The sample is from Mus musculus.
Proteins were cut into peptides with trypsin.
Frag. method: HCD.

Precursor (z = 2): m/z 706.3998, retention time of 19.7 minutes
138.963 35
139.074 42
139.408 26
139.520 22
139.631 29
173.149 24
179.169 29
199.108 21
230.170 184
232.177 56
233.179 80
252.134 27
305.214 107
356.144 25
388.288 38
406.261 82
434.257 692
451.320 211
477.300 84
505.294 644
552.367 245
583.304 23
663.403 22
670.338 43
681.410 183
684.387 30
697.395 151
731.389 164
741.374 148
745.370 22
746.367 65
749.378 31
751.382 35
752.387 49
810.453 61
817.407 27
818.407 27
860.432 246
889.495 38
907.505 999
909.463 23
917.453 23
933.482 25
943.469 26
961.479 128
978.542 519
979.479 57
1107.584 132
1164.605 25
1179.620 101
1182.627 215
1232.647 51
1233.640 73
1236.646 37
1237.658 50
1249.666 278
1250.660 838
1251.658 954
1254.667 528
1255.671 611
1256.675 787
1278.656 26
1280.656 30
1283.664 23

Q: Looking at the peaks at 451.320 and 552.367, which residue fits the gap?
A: The interval measures 101.047 and matches threonine (T), residue mass 101.048.

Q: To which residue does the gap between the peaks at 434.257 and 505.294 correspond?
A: Spacing 71.037 -> alanine (A), residue mass 71.037.

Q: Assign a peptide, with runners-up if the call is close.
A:
  (tmtpro)-EAPEETK(tmtpro)	very high

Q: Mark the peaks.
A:
305.214	intact tag
356.144	int(PEE)
406.261	a1
434.257	b1
451.320	y1
477.300	a2
505.294	b2
552.367	y2
663.403	y3-H2O
681.410	y3
697.395	parent-H2O(2+)
731.389	b4
810.453	y4
860.432	b5
889.495	y5-H2O
907.505	y5
933.482	a6
943.469	b6-H2O
961.479	b6
978.542	y6

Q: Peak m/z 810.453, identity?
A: The peak at m/z 810.453 comes from y4, that is, the last 4 residues (EETK), charge 1+.